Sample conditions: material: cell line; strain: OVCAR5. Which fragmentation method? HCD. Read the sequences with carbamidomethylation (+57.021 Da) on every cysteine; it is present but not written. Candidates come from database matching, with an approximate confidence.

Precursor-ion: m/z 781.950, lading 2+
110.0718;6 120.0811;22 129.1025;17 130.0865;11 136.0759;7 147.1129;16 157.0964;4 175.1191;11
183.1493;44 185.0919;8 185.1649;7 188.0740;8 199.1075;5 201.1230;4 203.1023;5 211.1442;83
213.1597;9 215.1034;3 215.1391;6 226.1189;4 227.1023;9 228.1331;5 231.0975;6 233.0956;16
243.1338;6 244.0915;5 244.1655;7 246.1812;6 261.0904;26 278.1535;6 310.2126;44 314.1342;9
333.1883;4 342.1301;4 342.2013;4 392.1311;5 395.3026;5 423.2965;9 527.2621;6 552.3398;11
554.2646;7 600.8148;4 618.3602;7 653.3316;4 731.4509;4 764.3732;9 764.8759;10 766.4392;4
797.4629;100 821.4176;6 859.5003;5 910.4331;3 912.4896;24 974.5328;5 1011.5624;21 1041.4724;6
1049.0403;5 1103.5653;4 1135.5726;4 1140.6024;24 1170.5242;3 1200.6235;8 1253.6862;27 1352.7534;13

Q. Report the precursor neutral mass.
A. That works out to 1561.885 Da: (m/z − 1.00728) × 2.

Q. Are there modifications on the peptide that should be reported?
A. No modifications to list.

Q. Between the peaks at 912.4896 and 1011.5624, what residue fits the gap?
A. Gap 99.0728: valine (V), residue mass 99.0684.

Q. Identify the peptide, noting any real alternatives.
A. PLVLEVDPNIQAVR (confidence 0.99)

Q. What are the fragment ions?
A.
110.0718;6 [unknown] 120.0811;22 [unknown] 129.1025;17 [unknown] 130.0865;11 [unknown] 136.0759;7 [unknown] 147.1129;16 [unknown] 157.0964;4 [unknown] 175.1191;11 [y1]
183.1493;44 [a2] 185.0919;8 [unknown] 185.1649;7 [internal LV-CO] 188.0740;8 [unknown] 199.1075;5 [unknown] 201.1230;4 [unknown] 203.1023;5 [unknown] 211.1442;83 [b2]
213.1597;9 [internal LV] 215.1034;3 [internal VD] 215.1391;6 [internal LE-CO] 226.1189;4 [unknown] 227.1023;9 [unknown] 228.1331;5 [internal NI] 231.0975;6 [unknown] 233.0956;16 [unknown]
243.1338;6 [internal LE] 244.0915;5 [unknown] 244.1655;7 [unknown] 246.1812;6 [unknown] 261.0904;26 [unknown] 278.1535;6 [unknown] 310.2126;44 [b3] 314.1342;9 [unknown]
333.1883;4 [unknown] 342.1301;4 [unknown] 342.2013;4 [internal VLE] 392.1311;5 [unknown] 395.3026;5 [a4] 423.2965;9 [b4] 527.2621;6 [unknown] 552.3398;11 [b5]
554.2646;7 [unknown] 600.8148;4 [unknown] 618.3602;7 [unknown] 653.3316;4 [unknown] 731.4509;4 [unknown] 764.3732;9 [unknown] 764.8759;10 [unknown] 766.4392;4 [b7]
797.4629;100 [y7] 821.4176;6 [unknown] 859.5003;5 [unknown] 910.4331;3 [unknown] 912.4896;24 [y8] 974.5328;5 [unknown] 1011.5624;21 [y9] 1041.4724;6 [unknown]
1049.0403;5 [unknown] 1103.5653;4 [unknown] 1135.5726;4 [unknown] 1140.6024;24 [y10] 1170.5242;3 [unknown] 1200.6235;8 [unknown] 1253.6862;27 [y11] 1352.7534;13 [y12]

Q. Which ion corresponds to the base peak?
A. The ion at m/z 797.4629 is y7, corresponding to the last 7 residues (PNIQAVR), charge 1+.

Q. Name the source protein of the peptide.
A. Keratin, type II cytoskeletal 8 (KRT8, P05787), residues 75 to 88.